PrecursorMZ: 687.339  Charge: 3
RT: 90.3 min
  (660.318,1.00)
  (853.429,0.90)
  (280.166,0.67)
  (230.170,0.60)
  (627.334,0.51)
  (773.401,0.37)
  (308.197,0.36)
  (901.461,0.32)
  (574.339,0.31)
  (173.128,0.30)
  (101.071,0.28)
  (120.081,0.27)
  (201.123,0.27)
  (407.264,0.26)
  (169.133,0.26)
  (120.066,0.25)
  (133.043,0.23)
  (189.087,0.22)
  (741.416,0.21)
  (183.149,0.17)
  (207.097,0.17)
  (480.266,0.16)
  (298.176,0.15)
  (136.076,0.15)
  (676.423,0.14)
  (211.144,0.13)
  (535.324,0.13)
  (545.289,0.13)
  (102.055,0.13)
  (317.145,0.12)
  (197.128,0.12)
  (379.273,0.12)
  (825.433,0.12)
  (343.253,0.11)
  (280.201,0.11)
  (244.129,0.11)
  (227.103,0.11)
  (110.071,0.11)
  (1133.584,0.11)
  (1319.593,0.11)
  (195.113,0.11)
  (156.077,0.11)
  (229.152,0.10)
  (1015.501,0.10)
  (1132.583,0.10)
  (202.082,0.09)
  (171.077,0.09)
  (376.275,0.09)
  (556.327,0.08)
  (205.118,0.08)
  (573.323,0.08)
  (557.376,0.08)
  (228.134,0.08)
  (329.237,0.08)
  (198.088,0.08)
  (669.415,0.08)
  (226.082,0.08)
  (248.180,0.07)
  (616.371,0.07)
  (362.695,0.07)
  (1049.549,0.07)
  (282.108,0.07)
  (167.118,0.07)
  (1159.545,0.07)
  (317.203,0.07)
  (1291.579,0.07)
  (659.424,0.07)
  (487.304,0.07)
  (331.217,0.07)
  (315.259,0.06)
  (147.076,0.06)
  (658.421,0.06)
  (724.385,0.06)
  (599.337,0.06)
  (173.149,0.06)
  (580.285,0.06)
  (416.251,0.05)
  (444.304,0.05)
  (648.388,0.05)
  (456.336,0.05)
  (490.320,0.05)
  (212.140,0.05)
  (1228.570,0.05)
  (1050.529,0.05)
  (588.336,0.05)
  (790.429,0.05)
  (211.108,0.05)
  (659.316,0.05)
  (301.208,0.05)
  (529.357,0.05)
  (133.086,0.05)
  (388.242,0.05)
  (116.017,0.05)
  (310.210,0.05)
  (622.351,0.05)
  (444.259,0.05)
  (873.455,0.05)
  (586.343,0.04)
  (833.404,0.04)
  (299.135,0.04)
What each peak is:
- 660.318: b3
- 230.170: whole tag
- 627.334: y6-NH3
- 773.401: b4
- 308.197: internal PPL
- 901.461: b5
- 101.071: Imm-Q
- 407.264: internal PPLV
- 120.066: y1
- 133.043: Imm-C(cam)
- 189.087: y2-H2O
- 741.416: y7
- 207.097: y2
- 535.324: internal PPLVQ
- 545.289: b2
- 102.055: y1-H2O
- 317.145: y3-H2O
- 1319.593: b9
- 1015.501: b6
- 1159.545: b8
- 724.385: y7-NH3
- 416.251: b1
- 310.210: internal PLV
- 622.351: internal PPLVQS
First choice: [TMT6plex]-WEDIQNSGC[Carbamidomethyl]PPLVQST 0.99
Mods: a TMT 6/10/11-plex tag on the N-terminus and carbamidomethylation on C9; Explained intensity: 41%; Bond coverage: 10 of 15; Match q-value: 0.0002; From protein: Polymeric immunoglobulin receptor (PIGR, A0A9L0T780); Location: 486-501; Protein's organism: Equus caballus; Neutral mass: 2058.995 Da; Order not shown by the fragments: S7-G8, P10-Q14

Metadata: Organism(s): Equus caballus. Conditions of this sample: material: saliva; mixed conditions: acute abdominal disease and healthy horses with pooled internal standard. For digestion, trypsin was used. The instrument in this experiment was Q Exactive Plus.